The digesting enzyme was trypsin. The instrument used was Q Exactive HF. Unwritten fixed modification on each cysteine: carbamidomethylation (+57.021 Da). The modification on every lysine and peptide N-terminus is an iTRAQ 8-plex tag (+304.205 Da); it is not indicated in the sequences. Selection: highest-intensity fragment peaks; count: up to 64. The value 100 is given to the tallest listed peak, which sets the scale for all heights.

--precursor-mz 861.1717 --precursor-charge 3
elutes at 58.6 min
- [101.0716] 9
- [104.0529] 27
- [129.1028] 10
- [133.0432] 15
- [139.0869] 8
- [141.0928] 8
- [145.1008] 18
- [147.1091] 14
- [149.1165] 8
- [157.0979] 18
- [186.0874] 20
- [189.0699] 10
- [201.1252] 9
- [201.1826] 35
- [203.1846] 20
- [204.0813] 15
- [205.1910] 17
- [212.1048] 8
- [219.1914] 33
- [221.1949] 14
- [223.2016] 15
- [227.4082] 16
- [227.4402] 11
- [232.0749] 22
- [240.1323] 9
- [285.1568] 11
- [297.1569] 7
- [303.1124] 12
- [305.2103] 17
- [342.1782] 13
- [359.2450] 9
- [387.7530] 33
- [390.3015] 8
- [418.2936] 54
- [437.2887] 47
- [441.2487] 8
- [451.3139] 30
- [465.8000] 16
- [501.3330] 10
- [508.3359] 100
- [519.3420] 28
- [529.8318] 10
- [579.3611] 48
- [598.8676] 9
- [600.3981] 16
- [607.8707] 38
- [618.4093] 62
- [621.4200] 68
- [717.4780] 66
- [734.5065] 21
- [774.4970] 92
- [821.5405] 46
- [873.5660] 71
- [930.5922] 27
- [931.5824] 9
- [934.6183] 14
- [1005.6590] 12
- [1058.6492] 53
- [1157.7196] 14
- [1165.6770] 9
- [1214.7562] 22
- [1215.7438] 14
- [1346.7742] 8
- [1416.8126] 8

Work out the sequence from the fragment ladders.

Precursor m/z = 861.1717, charge = 3+, neutral mass = 2580.493 Da.

For the y series, read from the C-terminus and start from water plus a proton (19.018):
y1 451.3139: +432.2961 = K(+304.21)
y2 508.3359: +57.0220 = G
y3 621.4200: +113.0841 = L/I
y4 734.5065: +113.0865 = L/I
y5 821.5405: +87.0340 = S
y6 934.6183: +113.0778 = L/I
y7 1005.6590: +71.0407 = A
y8 1165.6770: +160.0180 = C(+57.02)
What is left from the last y ion to MH+: 1415.82 = residues left unassigned

b-ion ladder, read starting at the N-terminus, from a single proton (1.007):
b1 418.2936: +417.2863 = L/I with the terminal +304.21
b2 519.3420: +101.0484 = T
b3 618.4093: +99.0673 = V
b4 717.4780: +99.0687 = V
b5 774.4970: +57.0190 = G
b6 873.5660: +99.0690 = V
b7 930.5922: +57.0262 = G
b8 1058.6492: +128.0570 = Q
b9 1157.7196: +99.0704 = V
b10 1214.7562: +57.0366 = G

Between the cleavages of b 1214.7562 and y 1165.6770, by the precursor mass: 202.07 = a gap, perhaps A + M, or D + S

Together the steps give LTVVGVGQVG(202.07 Da)CALSLLGK, with each open stretch written as its mass. Read L as L or I.

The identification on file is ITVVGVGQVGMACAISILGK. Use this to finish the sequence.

202.07 Da is MA, whose residues add up to 202.078.
Whole peptide: calculated 2580.496 Da, measured 2580.493.

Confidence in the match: almost certain, 99%
Fragment matches: 451.3139 is y1 | 508.3359 is y2 | 621.4200 is y3 | 734.5065 is y4 | 821.5405 is y5 | 934.6183 is y6 | 1005.6590 is y7 | 1165.6770 is y8 | 418.2936 is b1 | 519.3420 is b2 | 618.4093 is b3 | 717.4780 is b4 | 774.4970 is b5 | 873.5660 is b6 | 930.5922 is b7 | 1058.6492 is b8 | 1157.7196 is b9 | 1214.7562 is b10 | 1416.8126 is b12 | 359.2450 is y4-NH3++ | 501.3330 is b2-H2O | 600.3981 is b3-H2O | 390.3015 is a1 | 129.1028 is internal VG-CO | 157.0979 is internal VG | 186.0874 is internal GQ | 189.0699 is internal GM | 204.0813 is internal AC-CO | 232.0749 is internal AC | 285.1568 is internal VGQ | 303.1124 is internal ACA | 342.1782 is internal GVGQ | 101.0716 is imm Q | 104.0529 is imm M | 133.0432 is imm C(cam) | 305.2103 is tag ion